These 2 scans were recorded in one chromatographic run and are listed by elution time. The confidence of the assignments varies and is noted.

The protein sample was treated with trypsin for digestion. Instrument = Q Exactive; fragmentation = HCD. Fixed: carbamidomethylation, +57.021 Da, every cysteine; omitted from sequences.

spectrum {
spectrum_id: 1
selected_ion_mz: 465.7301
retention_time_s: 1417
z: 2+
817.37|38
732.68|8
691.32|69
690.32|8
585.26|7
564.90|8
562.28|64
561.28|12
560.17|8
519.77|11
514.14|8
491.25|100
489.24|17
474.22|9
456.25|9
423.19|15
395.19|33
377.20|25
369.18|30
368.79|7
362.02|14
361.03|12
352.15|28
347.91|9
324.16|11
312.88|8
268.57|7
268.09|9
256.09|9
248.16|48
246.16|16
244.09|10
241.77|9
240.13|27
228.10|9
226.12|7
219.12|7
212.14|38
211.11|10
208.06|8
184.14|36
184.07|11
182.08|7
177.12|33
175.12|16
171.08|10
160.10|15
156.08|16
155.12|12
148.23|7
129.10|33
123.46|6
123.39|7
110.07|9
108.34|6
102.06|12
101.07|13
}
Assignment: not identified

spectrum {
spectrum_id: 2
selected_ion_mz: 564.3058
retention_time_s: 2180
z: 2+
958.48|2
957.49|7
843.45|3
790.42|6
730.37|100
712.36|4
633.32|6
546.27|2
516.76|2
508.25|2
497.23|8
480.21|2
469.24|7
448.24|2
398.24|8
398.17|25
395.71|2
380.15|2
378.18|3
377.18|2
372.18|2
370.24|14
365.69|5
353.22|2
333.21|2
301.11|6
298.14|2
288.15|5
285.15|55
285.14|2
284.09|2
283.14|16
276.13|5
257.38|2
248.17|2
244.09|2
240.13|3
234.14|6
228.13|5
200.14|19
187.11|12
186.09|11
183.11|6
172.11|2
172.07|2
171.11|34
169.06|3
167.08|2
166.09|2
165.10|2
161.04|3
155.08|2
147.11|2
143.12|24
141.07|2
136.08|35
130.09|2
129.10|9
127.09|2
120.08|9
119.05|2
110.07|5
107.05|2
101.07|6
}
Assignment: unknown